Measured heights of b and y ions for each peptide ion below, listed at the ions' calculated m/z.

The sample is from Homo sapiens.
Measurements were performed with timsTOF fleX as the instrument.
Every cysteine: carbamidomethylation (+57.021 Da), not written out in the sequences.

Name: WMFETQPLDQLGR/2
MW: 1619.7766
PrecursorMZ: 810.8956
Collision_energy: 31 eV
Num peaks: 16
232.140 50 y2
318.127 38 b2
345.224 30 y3
465.195 46 b3
473.283 26 y4
588.310 36 y5
594.238 25 b4
695.286 20 b5
701.394 41 y6
798.447 100 y7
823.344 59 b6
926.505 23 y8
1027.553 15 y9
1033.481 20 b8
1156.596 51 y10
1303.664 29 y11

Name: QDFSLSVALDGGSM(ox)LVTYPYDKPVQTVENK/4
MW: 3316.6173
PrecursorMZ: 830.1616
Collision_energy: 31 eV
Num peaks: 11
660.843 28 y11^2+
777.378 43 b7
841.425 18 y14^2+
848.415 50 b8
947.501 100 y16^2+
1064.535 41 y18^2+
1093.046 35 y19^2+
1133.547 32 b11
1190.569 83 b12
1320.665 7 y24^2+
1320.679 36 y11

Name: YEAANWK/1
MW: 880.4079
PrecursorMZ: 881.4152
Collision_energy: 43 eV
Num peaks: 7
333.192 37 y2
364.150 29 b3
447.235 81 y3
518.272 60 y4
549.230 53 b5
589.309 76 y5
735.310 100 b6

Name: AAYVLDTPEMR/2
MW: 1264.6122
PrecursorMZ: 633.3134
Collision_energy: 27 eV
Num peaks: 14
306.145 46 b3
306.159 31 y2
405.213 88 b4
435.202 10 y3
518.297 42 b5
532.255 72 y4
633.302 40 y5
633.324 59 b6
734.372 13 b7
748.329 100 y6
861.413 87 y7
960.467 32 b9
960.482 48 y8
1123.545 7 y9

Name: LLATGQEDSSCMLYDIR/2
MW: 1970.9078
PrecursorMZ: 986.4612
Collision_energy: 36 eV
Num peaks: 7
227.175 46 b2
399.260 100 b4
403.230 65 y3
566.293 86 y4
679.377 61 y5
828.410 55 b8
1388.582 22 y11

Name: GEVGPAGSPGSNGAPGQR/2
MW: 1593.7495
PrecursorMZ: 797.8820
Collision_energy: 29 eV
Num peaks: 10
286.140 39 b3
440.214 51 b5
457.252 100 y4
568.273 40 b7
655.305 60 b8
940.460 48 y10
1027.492 15 y11
1084.513 26 y12
1138.512 33 b14
1155.550 7 y13

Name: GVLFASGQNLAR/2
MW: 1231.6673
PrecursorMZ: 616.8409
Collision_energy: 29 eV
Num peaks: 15
246.156 12 y2
270.181 26 b3
417.250 11 b4
473.283 15 y4
488.287 15 b5
575.319 15 b6
601.342 14 y5
632.340 16 b7
658.363 31 y6
745.395 100 y7
760.399 14 b8
816.432 62 y8
963.501 32 y9
1058.563 5 b11
1076.585 2 y10

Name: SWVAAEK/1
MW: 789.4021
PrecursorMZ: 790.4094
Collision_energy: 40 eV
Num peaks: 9
274.119 69 b2
347.193 100 y3
373.187 77 b3
418.230 53 y4
444.224 20 b4
515.261 24 b5
517.298 62 y5
644.304 83 b6
703.377 43 y6

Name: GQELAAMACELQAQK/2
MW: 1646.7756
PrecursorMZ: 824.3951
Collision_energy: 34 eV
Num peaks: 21
275.171 31 y2
315.130 55 b3
346.208 70 y3
428.214 41 b4
474.267 31 y4
499.251 57 b5
570.288 42 b6
587.351 37 y5
701.329 50 b7
716.394 41 y6
772.366 100 b8
876.424 29 y7
932.396 11 b9
947.461 47 y8
1061.439 34 b10
1078.502 54 y9
1149.539 49 y10
1174.523 14 b11
1220.576 31 y11
1333.660 48 y12
1373.619 31 b13

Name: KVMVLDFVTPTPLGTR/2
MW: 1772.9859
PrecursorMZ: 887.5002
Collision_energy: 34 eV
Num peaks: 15
458.280 93 b4
543.325 51 y5
571.364 50 b5
644.373 44 y6
686.391 56 b6
741.425 65 y7
833.459 18 b7
842.473 50 y8
932.527 61 b8
941.541 45 y9
1088.610 100 y10
1203.637 52 y11
1231.676 39 b11
1316.721 25 y12
1415.789 45 y13

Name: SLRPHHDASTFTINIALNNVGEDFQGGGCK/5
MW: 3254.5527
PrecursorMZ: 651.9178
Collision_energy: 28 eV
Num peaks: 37
357.224 36 b3
364.165 20 y3
364.701 5 b6^2+
421.186 41 y4
457.733 43 b8^2+
478.208 77 y5
527.717 10 y10^2+
551.773 53 b10^2+
577.251 39 y11^2+
591.336 26 b5
606.266 50 y6
625.307 80 b11^2+
634.272 24 y12^2+
675.831 57 b12^2+
691.294 29 y13^2+
728.395 12 b6
732.373 55 b13^2+
747.836 33 y14^2+
753.335 29 y7
783.354 19 y15^2+
789.395 82 b14^2+
839.896 11 y16^2+
843.422 16 b7
845.937 72 b15^2+
868.362 26 y8
881.455 100 b16^2+
896.918 34 y17^2+
914.459 18 b8
995.019 22 b18^2+
997.404 16 y9
1052.040 20 b19^2+
1054.426 73 y10
1077.518 25 y20^2+
1153.494 21 y11
1267.537 17 y12
1381.580 12 y13
1494.664 52 y14

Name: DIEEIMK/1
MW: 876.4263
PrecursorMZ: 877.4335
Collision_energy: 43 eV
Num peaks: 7
278.153 44 y2
358.161 6 b3
391.237 19 y3
487.203 100 b4
600.288 28 b5
649.323 6 y5
762.407 31 y6

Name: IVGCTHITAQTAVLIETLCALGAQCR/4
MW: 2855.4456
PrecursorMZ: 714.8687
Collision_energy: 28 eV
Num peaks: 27
352.679 16 y6^2+
463.208 30 y3
468.213 34 y8^2+
477.247 24 b9^2+
534.245 20 y4
591.267 100 y5
591.800 27 b11^2+
627.319 31 b12^2+
676.853 32 b13^2+
696.342 23 y12^2+
704.351 34 y6
733.395 32 b14^2+
752.884 32 y13^2+
775.388 36 y7
781.403 22 b7
789.937 36 b15^2+
802.418 48 y14^2+
837.937 3 y15^2+
854.459 20 b16^2+
904.982 21 b17^2+
935.419 42 y8
953.487 4 b9
1048.503 16 y9
1081.546 23 b10
1149.550 30 y10
1352.699 15 b13
1465.783 7 b14